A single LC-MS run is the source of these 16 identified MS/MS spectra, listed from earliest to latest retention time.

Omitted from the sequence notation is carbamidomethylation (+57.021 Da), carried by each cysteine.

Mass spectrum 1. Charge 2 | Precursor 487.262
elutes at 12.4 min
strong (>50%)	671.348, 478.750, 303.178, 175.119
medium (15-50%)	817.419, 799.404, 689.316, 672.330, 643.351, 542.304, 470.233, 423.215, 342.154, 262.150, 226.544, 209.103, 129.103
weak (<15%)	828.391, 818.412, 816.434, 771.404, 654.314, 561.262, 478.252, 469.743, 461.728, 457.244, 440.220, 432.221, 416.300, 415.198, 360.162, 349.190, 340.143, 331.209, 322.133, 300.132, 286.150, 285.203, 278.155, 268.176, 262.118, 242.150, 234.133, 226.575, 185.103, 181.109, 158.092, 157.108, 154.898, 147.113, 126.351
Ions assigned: [(478.750, "prec-NH3 2+"), (303.178, "y2"), (671.348, "b5"), (175.119, "y1"), (689.316, "y5"), (542.304, "b4"), (799.404, "b6"), (423.215, "y6 2+"), (643.351, "a5"), (268.176, "b2-NH3"), (828.391, "y6-NH3"), (158.092, "y1-NH3"), (432.221, "y3"), (478.252, "prec-H2O 2+"), (285.203, "b2"), (654.314, "b5-NH3"), (286.150, "y2-NH3"), (561.262, "y4"), (415.198, "y3-NH3"), (157.108, "y1-H2O")]
Potential peptides:
1. KRQEEQR (0.99)
Elemental formula: C38H68N16O14 | Calculated monoisotopic mass: 972.5101 Da | Measured neutral mass: 972.509 Da | Residues whose order the peaks leave open: none

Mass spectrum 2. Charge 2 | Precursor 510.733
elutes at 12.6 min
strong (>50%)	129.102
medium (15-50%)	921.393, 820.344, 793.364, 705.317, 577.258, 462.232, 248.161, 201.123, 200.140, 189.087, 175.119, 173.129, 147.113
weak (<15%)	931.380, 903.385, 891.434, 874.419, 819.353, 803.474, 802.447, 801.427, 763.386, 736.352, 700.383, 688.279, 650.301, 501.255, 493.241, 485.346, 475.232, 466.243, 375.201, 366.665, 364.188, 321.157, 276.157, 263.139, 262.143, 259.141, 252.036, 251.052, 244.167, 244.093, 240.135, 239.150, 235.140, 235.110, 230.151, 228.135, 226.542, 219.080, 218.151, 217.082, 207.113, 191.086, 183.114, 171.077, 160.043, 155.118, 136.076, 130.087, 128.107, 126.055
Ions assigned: [(820.344, "y7"), (175.119, "y1"), (921.393, "y8"), (173.129, "a2"), (705.317, "y6"), (462.232, "y4"), (577.258, "y5"), (201.123, "b2"), (183.114, "b2-H2O"), (375.201, "y3"), (903.385, "y8-H2O")]
Potential peptides:
1. VTDQDSAER (0.99)
Elemental formula: C39H65N13O19 | Calculated monoisotopic mass: 1019.4520 Da | Measured neutral mass: 1019.451 Da | Residues whose order the peaks leave open: A7-E8

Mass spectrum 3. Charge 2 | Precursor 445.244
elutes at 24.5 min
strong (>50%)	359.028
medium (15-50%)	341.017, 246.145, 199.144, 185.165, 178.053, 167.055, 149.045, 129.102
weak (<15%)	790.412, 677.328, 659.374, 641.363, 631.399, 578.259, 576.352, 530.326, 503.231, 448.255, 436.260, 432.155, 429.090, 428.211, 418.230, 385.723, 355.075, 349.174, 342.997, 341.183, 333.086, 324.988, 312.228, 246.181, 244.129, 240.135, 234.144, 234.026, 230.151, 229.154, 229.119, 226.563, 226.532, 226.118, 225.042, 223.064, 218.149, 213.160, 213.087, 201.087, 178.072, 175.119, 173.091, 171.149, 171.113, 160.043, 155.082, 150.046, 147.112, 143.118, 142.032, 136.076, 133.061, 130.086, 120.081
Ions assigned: [(129.102, "y1-H2O"), (185.165, "a2"), (677.328, "y6"), (147.112, "y1"), (213.160, "b2"), (246.181, "y2"), (130.086, "y1-NH3"), (578.259, "y5"), (312.228, "b3"), (790.412, "y7"), (418.230, "y4"), (229.154, "y2-NH3")]
Potential peptides:
1. VIVCGDVK (0.90)
Elemental formula: C38H68N10O12S | Calculated monoisotopic mass: 888.4739 Da | Measured neutral mass: 888.473 Da | Residues whose order the peaks leave open: G5-D6

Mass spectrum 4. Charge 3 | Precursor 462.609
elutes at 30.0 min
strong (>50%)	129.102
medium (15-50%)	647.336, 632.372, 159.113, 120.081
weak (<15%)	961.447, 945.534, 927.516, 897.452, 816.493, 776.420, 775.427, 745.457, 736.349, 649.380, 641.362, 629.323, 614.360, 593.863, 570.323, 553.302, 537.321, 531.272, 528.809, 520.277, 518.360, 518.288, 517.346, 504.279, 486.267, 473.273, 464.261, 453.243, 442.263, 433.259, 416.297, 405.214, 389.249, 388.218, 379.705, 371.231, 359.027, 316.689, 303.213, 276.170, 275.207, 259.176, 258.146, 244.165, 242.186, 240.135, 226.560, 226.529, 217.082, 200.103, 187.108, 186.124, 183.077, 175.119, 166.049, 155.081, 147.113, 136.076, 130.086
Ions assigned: [(129.102, "y1-H2O"), (632.372, "y5"), (200.103, "b2"), (147.113, "y1"), (945.534, "y8"), (641.362, "b6"), (517.346, "y4"), (130.086, "y1-NH3"), (183.077, "b2-NH3"), (816.493, "y7"), (259.176, "y4 2+"), (537.321, "y9 2+"), (745.457, "y6"), (593.863, "y10 2+"), (416.297, "y3"), (649.380, "y11-NH3 2+"), (570.323, "b5"), (303.213, "y2"), (442.263, "internal LKEA"), (371.231, "internal LKE"), (553.302, "b5-NH3"), (614.360, "y5-H2O"), (316.689, "y5 2+"), (927.516, "y8-H2O"), (473.273, "y8 2+"), (528.809, "y9-NH3 2+"), (464.261, "y8-H2O 2+"), (486.267, "internal DTIR")]
Potential peptides:
1. AQLKEAIDTIRK (0.99)
Elemental formula: C60H108N18O19 | Calculated monoisotopic mass: 1384.8038 Da | Measured neutral mass: 1384.805 Da | Residues whose order the peaks leave open: A1-Q2

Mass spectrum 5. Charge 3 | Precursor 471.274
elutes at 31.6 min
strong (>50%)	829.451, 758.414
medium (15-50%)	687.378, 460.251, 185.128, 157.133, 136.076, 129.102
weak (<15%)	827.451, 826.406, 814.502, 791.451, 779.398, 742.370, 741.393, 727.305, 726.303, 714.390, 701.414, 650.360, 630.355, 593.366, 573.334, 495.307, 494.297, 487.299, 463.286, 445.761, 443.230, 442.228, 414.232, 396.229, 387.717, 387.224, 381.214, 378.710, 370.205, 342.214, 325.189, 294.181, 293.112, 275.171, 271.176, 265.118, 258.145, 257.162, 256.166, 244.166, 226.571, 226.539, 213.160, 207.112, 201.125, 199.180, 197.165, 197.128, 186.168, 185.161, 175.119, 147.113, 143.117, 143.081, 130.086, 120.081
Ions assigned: [(129.102, "y1-H2O"), (136.076, "Y immonium"), (147.113, "y1"), (120.081, "F immonium"), (130.086, "y1-NH3"), (494.297, "y4"), (593.366, "y5"), (381.214, "y3"), (294.181, "y2"), (370.205, "y6-NH3 2+")]
Potential peptides:
1. LRKGNSYVISFK (0.90)
Elemental formula: C65H106N18O17 | Calculated monoisotopic mass: 1410.7983 Da | Measured neutral mass: 1410.800 Da | Residues whose order the peaks leave open: L1-Y7
Probably co-isolated: IAAGGIGVER (2+), giving y1 175.119, b2 185.128, b3 256.166, y4 460.251, y5 573.334, y6 630.355, y7 687.378, y8 758.414, y9 829.451

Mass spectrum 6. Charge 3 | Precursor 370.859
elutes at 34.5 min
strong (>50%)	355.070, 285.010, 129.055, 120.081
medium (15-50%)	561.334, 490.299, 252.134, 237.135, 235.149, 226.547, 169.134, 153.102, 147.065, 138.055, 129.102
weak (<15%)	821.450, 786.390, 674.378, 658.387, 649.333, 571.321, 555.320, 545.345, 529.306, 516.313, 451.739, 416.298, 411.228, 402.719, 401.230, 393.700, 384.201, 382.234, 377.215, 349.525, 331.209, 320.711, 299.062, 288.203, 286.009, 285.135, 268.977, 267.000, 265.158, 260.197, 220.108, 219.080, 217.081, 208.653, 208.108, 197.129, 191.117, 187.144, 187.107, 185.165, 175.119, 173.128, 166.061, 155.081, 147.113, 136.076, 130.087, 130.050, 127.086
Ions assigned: [(120.081, "F immonium"), (129.102, "y1-H2O"), (147.113, "y1"), (674.378, "y5"), (130.087, "y1-NH3"), (155.081, "b2-CH4SO"), (349.525, "prec-CH4SO 3+"), (545.345, "y4"), (416.298, "y3"), (219.080, "b2"), (821.450, "y6"), (402.719, "y6-NH3 2+"), (411.228, "y6 2+"), (208.653, "y3 2+")]
Potential peptides:
1. AM(+15.99)AFEEIRK (0.90)
Elemental formula: C48H79N13O15S | Calculated monoisotopic mass: 1109.5539 Da | Measured neutral mass: 1109.555 Da | Residues whose order the peaks leave open: A1-M2, I7-R8

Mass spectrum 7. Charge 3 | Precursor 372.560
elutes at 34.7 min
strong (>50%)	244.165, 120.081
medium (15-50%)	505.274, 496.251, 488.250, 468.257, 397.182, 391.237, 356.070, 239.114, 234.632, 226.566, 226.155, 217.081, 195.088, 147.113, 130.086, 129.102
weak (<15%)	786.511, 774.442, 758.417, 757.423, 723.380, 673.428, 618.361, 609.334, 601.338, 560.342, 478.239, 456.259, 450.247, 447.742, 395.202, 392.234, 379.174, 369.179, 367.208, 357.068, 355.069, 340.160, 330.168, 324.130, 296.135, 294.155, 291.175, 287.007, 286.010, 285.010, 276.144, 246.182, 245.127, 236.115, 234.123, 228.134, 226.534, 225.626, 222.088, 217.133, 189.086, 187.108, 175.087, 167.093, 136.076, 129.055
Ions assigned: [(129.102, "y1-H2O"), (147.113, "y1"), (130.086, "y1-NH3"), (560.342, "y5"), (673.428, "y6"), (330.168, "b3"), (786.511, "y7"), (246.182, "y2")]
Potential peptides:
1. LSELLGKEVK (0.90)
Elemental formula: C50H90N12O16 | Calculated monoisotopic mass: 1114.6598 Da | Measured neutral mass: 1114.658 Da | Residues whose order the peaks leave open: L1-E3, G6-E8
Probably co-isolated: TTHGVINFPK (3+), giving y2 244.165, y3 391.237, b4 397.182, b5 496.251, b6 609.334, y5 618.361, b7 723.380

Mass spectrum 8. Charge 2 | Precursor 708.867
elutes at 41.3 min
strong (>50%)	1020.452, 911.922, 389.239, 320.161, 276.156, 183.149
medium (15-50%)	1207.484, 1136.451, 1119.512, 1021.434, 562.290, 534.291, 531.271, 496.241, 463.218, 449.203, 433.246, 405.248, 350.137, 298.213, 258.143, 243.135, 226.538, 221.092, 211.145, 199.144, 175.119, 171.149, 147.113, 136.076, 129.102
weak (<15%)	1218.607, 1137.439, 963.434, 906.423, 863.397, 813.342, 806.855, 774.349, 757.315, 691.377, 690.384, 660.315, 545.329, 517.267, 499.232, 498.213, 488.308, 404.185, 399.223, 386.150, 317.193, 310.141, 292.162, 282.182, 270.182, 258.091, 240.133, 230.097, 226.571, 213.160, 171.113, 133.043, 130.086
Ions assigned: [(1020.452, "y11"), (199.144, "b2"), (171.149, "a2"), (1119.512, "y12"), (175.119, "y1"), (298.213, "b3"), (963.434, "y10"), (317.193, "y3")]
Potential peptides:
1. VVVVGGGNTAMDAAR (0.99)
Elemental formula: C58H101N19O20S | Calculated monoisotopic mass: 1415.7191 Da | Measured neutral mass: 1415.719 Da | Residues whose order the peaks leave open: G6-D12

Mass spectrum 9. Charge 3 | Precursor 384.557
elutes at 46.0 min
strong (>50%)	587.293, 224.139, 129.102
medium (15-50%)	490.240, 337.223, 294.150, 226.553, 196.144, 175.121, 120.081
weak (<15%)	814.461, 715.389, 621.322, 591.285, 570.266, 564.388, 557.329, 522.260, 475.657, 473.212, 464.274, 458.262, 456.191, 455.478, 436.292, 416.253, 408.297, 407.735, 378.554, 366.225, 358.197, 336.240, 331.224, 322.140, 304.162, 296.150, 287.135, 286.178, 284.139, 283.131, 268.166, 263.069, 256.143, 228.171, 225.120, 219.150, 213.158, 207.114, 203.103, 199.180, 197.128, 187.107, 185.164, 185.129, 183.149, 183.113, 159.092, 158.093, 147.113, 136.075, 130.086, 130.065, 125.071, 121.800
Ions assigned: [(587.293, "y4"), (294.150, "y4 2+"), (490.240, "y3"), (175.121, "y1"), (197.128, "a2"), (358.197, "y5 2+"), (304.162, "y2"), (715.389, "y5"), (570.266, "y4-NH3"), (464.274, "y7 2+"), (378.554, "prec-H2O 3+"), (473.212, "y3-NH3"), (814.461, "y6"), (225.120, "b2"), (207.114, "b2-H2O"), (407.735, "y6 2+"), (158.093, "y1-NH3"), (159.092, "W immonium"), (287.135, "y2-NH3")]
Potential peptides:
1. (-17.03)-QLIVKPWER (0.99)
Elemental formula: C55H86N14O13 | Calculated monoisotopic mass: 1150.6499 Da | Measured neutral mass: 1150.649 Da | Residues whose order the peaks leave open: Q1-L2

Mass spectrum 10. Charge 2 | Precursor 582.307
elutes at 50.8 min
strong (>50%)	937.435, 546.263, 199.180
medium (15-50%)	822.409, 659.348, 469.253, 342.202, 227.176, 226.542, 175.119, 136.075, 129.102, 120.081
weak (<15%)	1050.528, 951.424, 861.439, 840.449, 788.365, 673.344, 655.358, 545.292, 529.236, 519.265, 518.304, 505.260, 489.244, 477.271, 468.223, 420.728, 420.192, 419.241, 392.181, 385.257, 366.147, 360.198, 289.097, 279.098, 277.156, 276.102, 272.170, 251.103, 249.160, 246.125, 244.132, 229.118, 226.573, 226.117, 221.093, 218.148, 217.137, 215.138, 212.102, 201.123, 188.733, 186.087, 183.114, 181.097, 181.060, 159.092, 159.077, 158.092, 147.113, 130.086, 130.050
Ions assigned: [(937.435, "y8"), (199.180, "a2"), (546.263, "y5"), (822.409, "y7"), (136.075, "Y immonium"), (659.348, "y6"), (342.202, "b3"), (227.176, "b2"), (175.119, "y1"), (251.103, "internal DY-CO"), (360.198, "y3"), (249.160, "internal YI-CO"), (279.098, "internal DY"), (1050.528, "y9"), (392.181, "internal IDY"), (477.271, "a4"), (277.156, "internal YI"), (229.118, "internal ID"), (158.092, "y1-NH3"), (201.123, "internal ID-CO"), (529.236, "y5-NH3"), (505.260, "b4"), (489.244, "y4"), (186.087, "internal NA")]
Potential peptides:
1. LIDYIGENAR (0.99)
Elemental formula: C51H82N14O17 | Calculated monoisotopic mass: 1162.5982 Da | Measured neutral mass: 1162.599 Da | Residues whose order the peaks leave open: N8-A9

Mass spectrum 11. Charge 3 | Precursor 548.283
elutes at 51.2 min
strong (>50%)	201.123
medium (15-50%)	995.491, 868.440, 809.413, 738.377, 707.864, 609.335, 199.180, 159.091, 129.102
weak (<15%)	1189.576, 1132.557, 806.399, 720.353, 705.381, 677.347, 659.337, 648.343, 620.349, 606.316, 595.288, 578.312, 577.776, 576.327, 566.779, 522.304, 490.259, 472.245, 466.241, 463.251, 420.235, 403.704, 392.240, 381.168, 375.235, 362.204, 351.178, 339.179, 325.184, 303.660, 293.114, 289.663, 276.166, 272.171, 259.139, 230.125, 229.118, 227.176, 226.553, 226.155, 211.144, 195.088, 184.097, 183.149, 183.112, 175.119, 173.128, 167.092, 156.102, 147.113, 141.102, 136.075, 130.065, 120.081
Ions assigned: [(201.123, "a2"), (707.864, "y12 2+"), (809.413, "y7"), (159.091, "W immonium"), (738.377, "y6"), (995.491, "y8"), (609.335, "y5"), (659.337, "y11 2+"), (1189.576, "y10"), (195.088, "internal GH"), (120.081, "F immonium"), (472.245, "y12 3+"), (175.119, "y1"), (420.235, "internal PKGH"), (595.288, "y10 2+"), (229.118, "b2"), (375.235, "y3"), (648.343, "b6"), (226.155, "internal PK"), (522.304, "y4"), (566.779, "y9 2+"), (183.149, "internal IP-CO"), (677.347, "internal PKGHWA"), (606.316, "internal PKGHW"), (620.349, "a6"), (276.166, "y2"), (1132.557, "y9"), (381.168, "internal GHW"), (259.139, "y2-NH3"), (167.092, "internal GH-CO"), (211.144, "internal IP")]
Potential peptides:
1. DIPKGHWAESFVTR (0.99)
Elemental formula: C75H111N21O21 | Calculated monoisotopic mass: 1641.8263 Da | Measured neutral mass: 1641.827 Da | Residues whose order the peaks leave open: D1-I2

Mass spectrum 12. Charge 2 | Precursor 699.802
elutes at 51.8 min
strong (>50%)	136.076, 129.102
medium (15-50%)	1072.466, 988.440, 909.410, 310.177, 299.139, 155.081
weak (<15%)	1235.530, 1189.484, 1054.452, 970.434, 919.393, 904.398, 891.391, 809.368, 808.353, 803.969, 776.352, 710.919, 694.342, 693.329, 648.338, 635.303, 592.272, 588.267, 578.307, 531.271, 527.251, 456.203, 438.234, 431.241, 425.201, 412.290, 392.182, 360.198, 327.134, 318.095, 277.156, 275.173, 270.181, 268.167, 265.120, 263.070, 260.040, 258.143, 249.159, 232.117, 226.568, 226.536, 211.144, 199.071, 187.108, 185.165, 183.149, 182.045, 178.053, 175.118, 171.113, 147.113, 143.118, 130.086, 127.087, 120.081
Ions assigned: [(136.076, "Y immonium"), (299.139, "a2"), (1072.466, "y9"), (909.410, "y8"), (808.353, "y7"), (578.307, "y5"), (327.134, "b2"), (175.118, "y1"), (693.329, "y6"), (1235.530, "y10"), (431.241, "y4"), (360.198, "y3"), (1054.452, "y9-H2O"), (891.391, "y8-H2O"), (120.081, "F immonium"), (265.120, "internal YT")]
Potential peptides:
1. YYYTDDFAGQR (0.99)
Elemental formula: C64H83N15O21 | Calculated monoisotopic mass: 1397.5888 Da | Measured neutral mass: 1397.589 Da | Residues whose order the peaks leave open: G9-Q10

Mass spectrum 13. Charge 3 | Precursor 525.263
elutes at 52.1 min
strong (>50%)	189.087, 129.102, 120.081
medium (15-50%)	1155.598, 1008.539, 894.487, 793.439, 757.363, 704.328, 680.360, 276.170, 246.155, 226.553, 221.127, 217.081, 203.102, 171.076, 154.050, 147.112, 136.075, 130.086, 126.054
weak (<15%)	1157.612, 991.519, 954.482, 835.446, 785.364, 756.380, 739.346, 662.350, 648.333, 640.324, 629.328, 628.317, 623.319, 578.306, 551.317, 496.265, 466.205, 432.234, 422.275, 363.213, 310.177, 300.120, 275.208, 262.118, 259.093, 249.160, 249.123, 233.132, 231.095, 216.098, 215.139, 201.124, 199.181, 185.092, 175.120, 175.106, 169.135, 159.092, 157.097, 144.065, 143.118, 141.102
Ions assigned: [(189.087, "a2"), (129.102, "y1-H2O"), (120.081, "F immonium"), (217.081, "b2"), (680.360, "y5"), (1008.539, "y8"), (130.086, "y1-NH3"), (894.487, "y7"), (147.112, "y1"), (793.439, "y6"), (1155.598, "y9"), (422.275, "y3"), (275.208, "y2"), (551.317, "y4"), (578.306, "y9 2+"), (662.350, "y5-H2O"), (991.519, "y8-NH3"), (300.120, "b3-H2O"), (496.265, "y8-NH3 2+")]
Potential peptides:
1. SETTFNTLEEFKK (0.99)
Elemental formula: C70H108N16O25 | Calculated monoisotopic mass: 1572.7672 Da | Measured neutral mass: 1572.767 Da | Residues whose order the peaks leave open: S1-E2

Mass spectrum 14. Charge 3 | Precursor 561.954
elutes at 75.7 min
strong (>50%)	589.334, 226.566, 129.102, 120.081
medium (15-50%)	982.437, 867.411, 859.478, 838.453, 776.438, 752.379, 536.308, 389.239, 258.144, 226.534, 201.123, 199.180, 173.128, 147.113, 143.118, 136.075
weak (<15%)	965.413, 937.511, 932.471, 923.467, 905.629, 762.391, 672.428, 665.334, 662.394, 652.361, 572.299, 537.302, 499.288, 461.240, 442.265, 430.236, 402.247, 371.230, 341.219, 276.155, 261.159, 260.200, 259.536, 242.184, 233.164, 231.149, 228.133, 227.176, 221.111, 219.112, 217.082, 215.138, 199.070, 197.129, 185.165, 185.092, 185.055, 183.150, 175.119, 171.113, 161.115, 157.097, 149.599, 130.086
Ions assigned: [(120.081, "F immonium"), (589.334, "b5"), (129.102, "y1-H2O"), (147.113, "y1"), (536.308, "y4"), (867.411, "y7"), (982.437, "y8"), (258.144, "y2-H2O"), (389.239, "y3"), (752.379, "y6"), (932.471, "b8"), (442.265, "b4"), (130.086, "y1-NH3"), (276.155, "y2"), (461.240, "internal LEAF"), (371.230, "b3"), (965.413, "y8-NH3"), (242.184, "b2")]
Potential peptides:
1. KLEAFLDDSEFLEK (0.99)
Elemental formula: C77H118N16O26 | Calculated monoisotopic mass: 1682.8403 Da | Measured neutral mass: 1682.840 Da | Residues whose order the peaks leave open: K1-L2, S9-E10

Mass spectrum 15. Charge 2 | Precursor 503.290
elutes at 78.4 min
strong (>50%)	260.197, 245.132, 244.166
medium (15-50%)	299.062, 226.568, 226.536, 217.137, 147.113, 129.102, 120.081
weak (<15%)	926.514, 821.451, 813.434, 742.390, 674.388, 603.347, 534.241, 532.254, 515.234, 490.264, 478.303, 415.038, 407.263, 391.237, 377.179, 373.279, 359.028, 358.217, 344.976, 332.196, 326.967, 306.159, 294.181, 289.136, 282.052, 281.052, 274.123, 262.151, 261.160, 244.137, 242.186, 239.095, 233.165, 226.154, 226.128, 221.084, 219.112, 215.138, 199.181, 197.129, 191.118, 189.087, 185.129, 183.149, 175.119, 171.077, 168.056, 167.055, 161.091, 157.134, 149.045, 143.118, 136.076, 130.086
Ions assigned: [(120.081, "F immonium"), (157.134, "a2"), (821.451, "y7"), (262.151, "y2"), (674.388, "y6"), (603.347, "y5"), (185.129, "b2"), (490.264, "y4"), (332.196, "b3"), (244.137, "y2-H2O"), (175.119, "y1"), (377.179, "y3")]
Potential peptides:
1. ALFALIDSR (0.90)
Elemental formula: C46H76N12O13 | Calculated monoisotopic mass: 1004.5655 Da | Measured neutral mass: 1004.565 Da | Residues whose order the peaks leave open: A1-L2

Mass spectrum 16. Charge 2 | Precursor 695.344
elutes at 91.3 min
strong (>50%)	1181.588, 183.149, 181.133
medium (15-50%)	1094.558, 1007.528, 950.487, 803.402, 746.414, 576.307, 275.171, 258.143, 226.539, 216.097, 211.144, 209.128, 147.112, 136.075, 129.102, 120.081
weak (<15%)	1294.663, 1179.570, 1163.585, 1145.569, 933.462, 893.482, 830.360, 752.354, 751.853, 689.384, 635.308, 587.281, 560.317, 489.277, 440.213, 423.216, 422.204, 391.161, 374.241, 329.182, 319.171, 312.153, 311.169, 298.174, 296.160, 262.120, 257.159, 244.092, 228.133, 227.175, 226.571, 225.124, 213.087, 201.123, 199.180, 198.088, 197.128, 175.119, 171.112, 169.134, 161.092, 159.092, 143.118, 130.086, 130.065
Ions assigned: [(147.112, "y1"), (120.081, "F immonium"), (129.102, "y1-H2O"), (258.143, "y2-NH3"), (803.402, "y6"), (275.171, "y2"), (130.086, "y1-NH3"), (374.241, "y3"), (422.204, "b4-H2O"), (197.128, "a2"), (830.360, "b7"), (560.317, "y4"), (257.159, "y2-H2O"), (311.169, "internal LSQ-H2O"), (312.153, "b3"), (440.213, "b4"), (329.182, "internal LSQ"), (225.124, "b2"), (159.092, "W immonium"), (587.281, "b5"), (391.161, "internal FNE")]
Potential peptides:
1. (-17.03)-QLSQFNEWVQK (0.99)
Elemental formula: C64H92N16O19 | Calculated monoisotopic mass: 1388.6725 Da | Measured neutral mass: 1388.673 Da | Residues whose order the peaks leave open: Q1-L2, N6-E7

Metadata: Sampled organism(s): Fervidobacterium pennivorans DSM 9078. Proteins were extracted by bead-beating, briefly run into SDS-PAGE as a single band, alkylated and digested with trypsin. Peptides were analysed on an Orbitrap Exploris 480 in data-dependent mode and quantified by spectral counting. Recorded for this sample: strain: DSM 9078; genome: CP003260. Proteolytic enzyme: trypsin. The experiment used Orbitrap Exploris 480 as its mass spectrometer.